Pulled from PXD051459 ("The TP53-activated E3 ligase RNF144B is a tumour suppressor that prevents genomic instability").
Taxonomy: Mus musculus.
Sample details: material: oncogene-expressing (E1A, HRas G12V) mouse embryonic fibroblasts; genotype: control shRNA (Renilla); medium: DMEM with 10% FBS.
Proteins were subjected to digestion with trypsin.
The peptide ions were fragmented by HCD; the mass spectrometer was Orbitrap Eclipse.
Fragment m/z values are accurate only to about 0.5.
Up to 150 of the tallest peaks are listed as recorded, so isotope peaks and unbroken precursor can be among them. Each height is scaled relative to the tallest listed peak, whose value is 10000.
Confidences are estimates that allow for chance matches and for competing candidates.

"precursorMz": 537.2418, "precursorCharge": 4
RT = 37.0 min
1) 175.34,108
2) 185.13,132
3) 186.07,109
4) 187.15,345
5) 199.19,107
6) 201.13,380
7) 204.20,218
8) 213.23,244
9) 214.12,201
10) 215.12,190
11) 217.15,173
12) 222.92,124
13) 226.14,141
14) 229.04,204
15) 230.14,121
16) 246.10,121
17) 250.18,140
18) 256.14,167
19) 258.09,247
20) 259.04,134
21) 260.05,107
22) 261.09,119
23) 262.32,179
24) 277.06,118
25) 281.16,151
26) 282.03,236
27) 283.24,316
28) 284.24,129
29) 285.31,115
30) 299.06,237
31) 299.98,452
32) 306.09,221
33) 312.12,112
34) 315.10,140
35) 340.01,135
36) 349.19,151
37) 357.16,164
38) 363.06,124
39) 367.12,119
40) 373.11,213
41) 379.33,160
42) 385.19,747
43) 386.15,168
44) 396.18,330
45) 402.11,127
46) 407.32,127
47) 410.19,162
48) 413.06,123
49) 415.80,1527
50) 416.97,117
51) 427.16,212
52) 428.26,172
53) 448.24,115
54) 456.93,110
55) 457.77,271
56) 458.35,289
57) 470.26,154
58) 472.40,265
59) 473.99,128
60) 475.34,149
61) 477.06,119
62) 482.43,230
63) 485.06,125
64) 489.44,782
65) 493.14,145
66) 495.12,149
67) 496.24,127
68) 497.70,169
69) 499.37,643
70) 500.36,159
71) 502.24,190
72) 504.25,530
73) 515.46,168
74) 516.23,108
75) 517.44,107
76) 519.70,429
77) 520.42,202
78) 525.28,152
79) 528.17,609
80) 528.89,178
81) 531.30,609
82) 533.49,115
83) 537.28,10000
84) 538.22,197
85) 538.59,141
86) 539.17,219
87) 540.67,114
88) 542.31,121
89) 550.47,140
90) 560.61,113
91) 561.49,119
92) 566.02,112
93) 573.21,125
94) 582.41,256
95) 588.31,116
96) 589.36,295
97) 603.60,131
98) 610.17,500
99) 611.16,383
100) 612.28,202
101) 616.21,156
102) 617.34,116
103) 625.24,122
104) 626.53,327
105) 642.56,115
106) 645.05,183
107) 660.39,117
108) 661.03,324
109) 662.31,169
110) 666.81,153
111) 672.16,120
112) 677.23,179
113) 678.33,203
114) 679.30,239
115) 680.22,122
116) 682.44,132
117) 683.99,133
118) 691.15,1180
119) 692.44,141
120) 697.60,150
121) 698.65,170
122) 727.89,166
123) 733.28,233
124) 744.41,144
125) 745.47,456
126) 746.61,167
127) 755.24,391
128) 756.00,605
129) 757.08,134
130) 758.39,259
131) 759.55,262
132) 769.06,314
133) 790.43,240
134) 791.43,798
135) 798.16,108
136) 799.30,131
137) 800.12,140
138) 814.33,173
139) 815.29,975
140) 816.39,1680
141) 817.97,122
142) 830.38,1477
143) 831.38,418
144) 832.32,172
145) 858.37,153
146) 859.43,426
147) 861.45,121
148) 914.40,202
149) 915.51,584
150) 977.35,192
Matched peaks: 312.12 -> y(2); 573.21 -> y(4); 733.28 -> y(5); 830.38 -> y(6); 415.80 -> y(6)++; 977.35 -> y(7); 489.44 -> y(7)++; 661.03 -> y(10)++; 769.06 -> y(12)++; 256.14 -> b(2); 385.19 -> b(3); 610.17 -> b(5); 528.89 -> b(9)++; 357.16 -> a(3); 386.15 -> b(3) iso1; 831.38 -> y(6) iso1
Assignment: RVEPQSEDDLFPC[Carbamidomethyl]TC[Carbamidomethyl]HR
Certainty: high
Formula: C88H136N28O31S2
Monoisotopic mass: 2144.9368 Da
Backbone bonds with an ion: 10 of 16
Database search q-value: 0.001
Source protein: Protein O-glucosyltransferase 2 (Poglut2, Q9JHP7)
Protein positions: 479-495
Measured neutral mass: 2144.938 Da
Order not shown by the fragments: R1-V2, P4-Q5, S6-E7, T14-C15, H16-R17